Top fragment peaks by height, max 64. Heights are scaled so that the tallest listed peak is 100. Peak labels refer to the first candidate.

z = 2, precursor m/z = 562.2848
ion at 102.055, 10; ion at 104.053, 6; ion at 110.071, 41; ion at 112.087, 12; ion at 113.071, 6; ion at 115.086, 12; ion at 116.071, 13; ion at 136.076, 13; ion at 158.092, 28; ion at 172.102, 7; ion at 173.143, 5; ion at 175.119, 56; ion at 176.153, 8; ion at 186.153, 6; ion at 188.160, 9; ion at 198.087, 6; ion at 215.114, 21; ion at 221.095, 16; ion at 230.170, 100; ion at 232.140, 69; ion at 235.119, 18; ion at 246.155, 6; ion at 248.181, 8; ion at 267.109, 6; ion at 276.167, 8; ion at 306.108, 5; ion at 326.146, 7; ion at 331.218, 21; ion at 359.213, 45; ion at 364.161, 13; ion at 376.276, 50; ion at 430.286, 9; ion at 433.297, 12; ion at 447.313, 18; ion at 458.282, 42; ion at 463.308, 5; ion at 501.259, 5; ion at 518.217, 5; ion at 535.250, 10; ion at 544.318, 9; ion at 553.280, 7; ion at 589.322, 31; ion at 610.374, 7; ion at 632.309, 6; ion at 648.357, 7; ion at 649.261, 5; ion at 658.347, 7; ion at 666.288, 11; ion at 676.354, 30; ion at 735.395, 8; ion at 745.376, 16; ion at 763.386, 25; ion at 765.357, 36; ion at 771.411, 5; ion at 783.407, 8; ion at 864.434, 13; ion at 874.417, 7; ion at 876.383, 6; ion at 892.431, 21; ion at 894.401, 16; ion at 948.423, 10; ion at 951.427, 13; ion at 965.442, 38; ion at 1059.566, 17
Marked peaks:
y1	175.12
y2	232.14
y5	535.25
y6	666.29
y7	765.36
b1	359.21
b2	458.28
b3	589.32
b4	676.35
b5	763.39
b6	892.43
y1-NH3	158.09
y2-NH3	215.11
y5-NH3	518.22
y6-NH3	649.26
b4-H2O	658.35
b5-H2O	745.38
b6-H2O	874.42
a1	331.22
a2	430.29
a4	648.36
a5	735.40
a6	864.43
prec-H2O++	553.28
immonium E	102.06
immonium M	104.05
immonium R-NH3	112.09
tag ion	230.17
First choice: [TMT6plex]-EVMSSEGR
Conf.: high, 99%
Modified residues: a TMT 6/10/11-plex tag on the N-terminus
Theoretical neutral mass: 1122.5542 Da
Share of listed intensity explained: 60%
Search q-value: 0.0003
Protein match: Ras-related protein Rap-2c (RAP2C, Q9Y3L5)
Protein positions: 125-132
Organism: Homo sapiens
Measured neutral mass: 1122.555 Da

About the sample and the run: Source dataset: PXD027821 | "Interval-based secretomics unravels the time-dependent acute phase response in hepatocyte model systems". The analysed material came from Homo sapiens. Experimental condition: material: secretome (cell culture supernatant). The proteins underwent trypsin digestion. Measured on Q Exactive.